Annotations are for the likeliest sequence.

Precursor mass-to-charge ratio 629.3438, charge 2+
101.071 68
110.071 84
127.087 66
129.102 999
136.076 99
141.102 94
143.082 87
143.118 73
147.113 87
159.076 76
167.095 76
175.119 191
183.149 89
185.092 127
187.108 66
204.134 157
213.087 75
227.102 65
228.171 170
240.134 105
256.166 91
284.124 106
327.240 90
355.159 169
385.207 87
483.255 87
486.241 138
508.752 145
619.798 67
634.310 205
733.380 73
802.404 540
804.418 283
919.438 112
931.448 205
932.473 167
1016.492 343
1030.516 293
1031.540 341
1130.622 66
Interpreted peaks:
m/z 175.119: y(1)
m/z 228.171: b(2)
m/z 327.240: b(3)
m/z 634.310: y(5)
m/z 802.404: y(7)
m/z 931.448: y(8)
m/z 1030.516: y(9)
Possible identities:
  VKVEPAVD(cam)TSR: moderate
Measured neutral mass: 1256.673 Da

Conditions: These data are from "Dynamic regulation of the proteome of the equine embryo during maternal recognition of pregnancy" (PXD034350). The sample is from Equus caballus. Conditions of this sample: material: embryo (conceptus). Digestion protease: trypsin. Run on Q Exactive HF, fragmented with HCD.